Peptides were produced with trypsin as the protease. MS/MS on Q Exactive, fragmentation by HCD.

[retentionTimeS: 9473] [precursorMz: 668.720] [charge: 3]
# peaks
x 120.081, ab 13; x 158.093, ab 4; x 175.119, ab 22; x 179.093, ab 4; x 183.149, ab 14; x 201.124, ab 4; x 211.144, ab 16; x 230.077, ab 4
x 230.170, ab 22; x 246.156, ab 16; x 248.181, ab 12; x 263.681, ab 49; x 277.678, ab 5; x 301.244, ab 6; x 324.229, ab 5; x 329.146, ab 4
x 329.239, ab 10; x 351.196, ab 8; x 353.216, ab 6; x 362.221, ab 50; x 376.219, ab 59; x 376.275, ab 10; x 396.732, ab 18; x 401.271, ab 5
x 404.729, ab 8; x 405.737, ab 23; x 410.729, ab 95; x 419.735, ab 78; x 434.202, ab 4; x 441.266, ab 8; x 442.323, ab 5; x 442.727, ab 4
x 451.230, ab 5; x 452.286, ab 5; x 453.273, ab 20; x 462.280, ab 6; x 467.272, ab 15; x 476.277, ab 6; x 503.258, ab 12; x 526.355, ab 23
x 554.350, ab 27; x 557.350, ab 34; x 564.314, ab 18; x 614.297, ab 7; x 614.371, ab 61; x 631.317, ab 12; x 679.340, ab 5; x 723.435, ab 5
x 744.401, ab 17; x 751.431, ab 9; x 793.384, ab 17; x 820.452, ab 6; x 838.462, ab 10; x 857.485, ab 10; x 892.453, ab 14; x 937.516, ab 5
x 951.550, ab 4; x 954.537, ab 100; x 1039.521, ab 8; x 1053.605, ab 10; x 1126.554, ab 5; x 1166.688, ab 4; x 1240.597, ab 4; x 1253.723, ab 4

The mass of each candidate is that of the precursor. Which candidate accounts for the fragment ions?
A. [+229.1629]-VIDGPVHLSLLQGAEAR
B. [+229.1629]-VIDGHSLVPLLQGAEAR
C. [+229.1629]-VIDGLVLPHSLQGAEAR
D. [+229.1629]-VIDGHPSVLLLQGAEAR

B, sequence [+229.1629]-VIDGHSLVPLLQGAEAR. b and y ions matched: 11 for A, 20 for B, 10 for C and 14 for D.

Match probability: 99%
Fragment ions: 954.537 -> y9; 410.729 -> b6-18(2+); 419.735 -> b6(2+); 614.371 -> b4; 376.219 -> b5(2+); 557.350 -> b3; 175.119 -> y1; 230.170 -> intact tag; 744.401 -> y7; 246.156 -> y2; 211.144 -> internal-PL; 467.272 -> b7-18(2+); 183.149 -> internal-PL-28; 631.317 -> y6; 503.258 -> y5; 329.239 -> b1; 1053.605 -> y10; 857.485 -> y8; 838.462 -> b6; 751.431 -> b5; 476.277 -> b7(2+); 820.452 -> b6-18; 301.244 -> a1; 324.229 -> internal-PLL; 937.516 -> y9-17; 442.323 -> b2; 723.435 -> a5; 452.286 -> internal-PLLQ; 158.093 -> y1-17; 1253.723 -> y12; 329.146 -> internal-GAEA; 201.124 -> internal-SL; 951.550 -> b7; 1166.688 -> y11